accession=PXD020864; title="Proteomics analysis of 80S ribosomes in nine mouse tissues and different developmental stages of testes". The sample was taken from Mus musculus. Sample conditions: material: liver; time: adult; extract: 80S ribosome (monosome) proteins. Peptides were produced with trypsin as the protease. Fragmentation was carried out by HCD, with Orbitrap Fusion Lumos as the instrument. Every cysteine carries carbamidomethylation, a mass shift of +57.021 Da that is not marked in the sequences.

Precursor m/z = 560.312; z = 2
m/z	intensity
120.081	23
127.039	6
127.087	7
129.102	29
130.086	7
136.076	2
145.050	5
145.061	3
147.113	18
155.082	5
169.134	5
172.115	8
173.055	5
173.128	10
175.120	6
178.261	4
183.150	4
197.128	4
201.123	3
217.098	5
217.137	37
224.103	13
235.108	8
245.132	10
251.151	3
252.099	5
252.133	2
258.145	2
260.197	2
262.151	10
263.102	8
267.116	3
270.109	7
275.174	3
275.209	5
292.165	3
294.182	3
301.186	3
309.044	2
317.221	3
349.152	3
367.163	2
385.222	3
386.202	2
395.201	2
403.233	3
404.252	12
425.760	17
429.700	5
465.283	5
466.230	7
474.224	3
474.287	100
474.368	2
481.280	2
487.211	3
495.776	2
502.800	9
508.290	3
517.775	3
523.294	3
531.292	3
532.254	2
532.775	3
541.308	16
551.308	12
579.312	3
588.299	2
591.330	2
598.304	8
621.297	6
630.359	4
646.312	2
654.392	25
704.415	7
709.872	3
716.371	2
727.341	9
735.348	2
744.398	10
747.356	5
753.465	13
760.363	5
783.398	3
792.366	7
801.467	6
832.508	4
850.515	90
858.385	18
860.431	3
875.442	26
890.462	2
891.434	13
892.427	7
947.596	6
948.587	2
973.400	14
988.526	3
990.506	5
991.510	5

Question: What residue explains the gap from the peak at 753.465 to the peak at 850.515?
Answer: The distance between the peaks is 97.050, which fits the residue mass of proline (P), 97.053.

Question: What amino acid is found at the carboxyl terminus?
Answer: The residue is lysine (K).

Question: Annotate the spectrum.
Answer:
y1: 147.113
y2: 260.197
y3: 317.221
y4: 404.252
y5: 541.308
y6: 654.392
y7: 753.465
y8: 850.515
y8^2: 425.760
y9^2: 474.287
y10^2: 502.800
b2: 173.055
b3: 270.109
b4: 367.163
b5: 466.230
b6: 579.312
b7: 716.371
b9: 860.431
y1-H2O: 129.102
y1-NH3: 130.086
y5-H2O: 523.294
y5-H2O^2: 262.151
y8-H2O: 832.508
y9-H2O^2: 465.283
b3-H2O: 252.099
b4-H2O: 349.152
a2: 145.061
parent-H2O^2: 551.308
internal GP-CO: 127.087
internal GP: 155.082
internal PV-CO: 169.134
internal PV: 197.128
internal IH: 251.151
internal GPP: 252.133
internal SGI: 258.145
internal PPV: 294.182
internal IHSG: 395.201

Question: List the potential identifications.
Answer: {"N(+0.98)GPPVIHSGIK": "almost certain, 99%"}

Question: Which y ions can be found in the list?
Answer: y1, y2, y3, y4, y5, y6, y7, y8, y9 and y10.